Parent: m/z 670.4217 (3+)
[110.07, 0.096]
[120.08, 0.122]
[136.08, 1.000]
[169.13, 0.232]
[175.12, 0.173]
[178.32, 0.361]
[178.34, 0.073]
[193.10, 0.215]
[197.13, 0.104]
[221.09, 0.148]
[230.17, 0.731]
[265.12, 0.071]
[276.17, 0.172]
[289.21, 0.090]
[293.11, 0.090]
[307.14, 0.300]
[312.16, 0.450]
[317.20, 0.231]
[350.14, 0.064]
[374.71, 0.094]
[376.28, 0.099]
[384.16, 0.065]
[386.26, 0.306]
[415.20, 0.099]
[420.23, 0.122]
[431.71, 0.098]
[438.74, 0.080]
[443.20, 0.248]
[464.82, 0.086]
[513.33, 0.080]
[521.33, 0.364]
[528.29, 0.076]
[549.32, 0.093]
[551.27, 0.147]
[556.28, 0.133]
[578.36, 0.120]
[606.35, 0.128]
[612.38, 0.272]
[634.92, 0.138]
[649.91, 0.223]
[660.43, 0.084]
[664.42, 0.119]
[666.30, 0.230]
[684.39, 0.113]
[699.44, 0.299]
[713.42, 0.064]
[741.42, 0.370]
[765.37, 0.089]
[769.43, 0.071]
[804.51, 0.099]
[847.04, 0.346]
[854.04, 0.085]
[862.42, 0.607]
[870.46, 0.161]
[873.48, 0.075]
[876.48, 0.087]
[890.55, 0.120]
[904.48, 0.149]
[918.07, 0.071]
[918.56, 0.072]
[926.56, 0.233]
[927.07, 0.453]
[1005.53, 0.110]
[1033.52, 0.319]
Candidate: (tmt)-SPVVELSK(tmt)VPLVQR
Reliability: 99%
Next best: none close
Modifications: a TMT 6/10/11-plex tag on the N-terminus and a TMT 6/10/11-plex tag on K8 | Formula: C86[13C]8H163N21[15N]2O24 | Theoretical neutral mass: 2008.2450 Da | Mass error: -0.9 ppm | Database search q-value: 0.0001 | Protein: Beta-adrenergic receptor kinase 1 (GRK2, P25098) | Position in protein: 670-683 | Precursor neutral mass: 2008.243 Da | Residues whose order the peaks leave open: P2-V3, L6-K8, P10-L11
What each peak is: 175.12 is y1 | 230.17 is intact tag | 289.21 is a1 | 317.20 is b1 | 386.26 is a2 | 513.33 is b3 | 612.38 is b4 | 634.92 is y9++ | 649.91 is b8++ | 664.42 is precursor-H2O+++ | 699.44 is b9++ | 741.42 is b5 | 804.51 is b11++ | 847.04 is y13++ | 854.04 is b12++ | 918.07 is b13++

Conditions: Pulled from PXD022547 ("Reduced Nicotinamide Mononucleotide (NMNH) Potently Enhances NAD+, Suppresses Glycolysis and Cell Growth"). Sample: Homo sapiens. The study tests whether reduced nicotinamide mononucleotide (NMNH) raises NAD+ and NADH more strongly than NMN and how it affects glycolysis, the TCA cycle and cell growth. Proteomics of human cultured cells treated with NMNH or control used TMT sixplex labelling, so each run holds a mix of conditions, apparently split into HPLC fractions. Sample conditions: material: cultured cells. The peptides come from proteins digested with trypsin. Spectra were acquired by HCD fragmentation; the instrument was Orbitrap Fusion Lumos.